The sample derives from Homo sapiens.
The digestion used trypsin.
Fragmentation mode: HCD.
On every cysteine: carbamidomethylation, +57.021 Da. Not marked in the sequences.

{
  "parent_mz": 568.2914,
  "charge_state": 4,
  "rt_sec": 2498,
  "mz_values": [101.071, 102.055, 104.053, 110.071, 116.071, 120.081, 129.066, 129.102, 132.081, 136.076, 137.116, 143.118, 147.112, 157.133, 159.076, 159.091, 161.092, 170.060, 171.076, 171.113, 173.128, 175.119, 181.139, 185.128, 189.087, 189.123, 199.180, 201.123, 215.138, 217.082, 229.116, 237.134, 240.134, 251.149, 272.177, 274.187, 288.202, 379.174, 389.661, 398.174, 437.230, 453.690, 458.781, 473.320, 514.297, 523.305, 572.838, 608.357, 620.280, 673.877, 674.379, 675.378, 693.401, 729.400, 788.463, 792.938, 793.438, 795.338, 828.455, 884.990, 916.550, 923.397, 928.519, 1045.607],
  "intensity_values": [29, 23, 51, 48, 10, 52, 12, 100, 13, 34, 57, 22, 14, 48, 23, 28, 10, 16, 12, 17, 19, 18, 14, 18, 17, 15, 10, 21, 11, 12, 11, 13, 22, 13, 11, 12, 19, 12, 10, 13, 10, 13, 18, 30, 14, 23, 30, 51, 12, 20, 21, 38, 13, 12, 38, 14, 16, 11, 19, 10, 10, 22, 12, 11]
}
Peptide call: WLHNEDQMAVEKLSDGIRK with an M+1 precursor
Match probability: 90%
Not ruled out: none close
PTMs: none; Elemental formula: C98H157N29O31S; Calculated monoisotopic mass: 2268.1321 Da; Explained intensity: 51%; Protein match: Transaldolase (TALDO1, P37837); Location: 296-314; Species: Homo sapiens; Observed mass: 2269.136 Da (M+1 peak)
Peaks accounted for: 129.102 = y1-H2O, 104.053 = imm. M, 608.357 = y11²⁺, 110.071 = imm. H, 675.378 = y6, 788.463 = y7, 473.320 = y4, 572.838 = y10²⁺, 101.071 = imm. Q, 159.091 = imm. W, 102.055 = imm. E, 523.305 = y9²⁺, 923.397 = b7, 674.379 = y12²⁺ M+1, 673.877 = y12²⁺, 458.781 = y8²⁺, 514.297 = y9-H2O²⁺, 147.112 = y1, 398.174 = b6²⁺, 453.690 = b7-NH3²⁺, 729.400 = y13-NH3²⁺, 272.177 = a2, 795.338 = b6, 1045.607 = y9, 916.550 = y8, 389.661 = b6-NH3²⁺, 437.230 = b3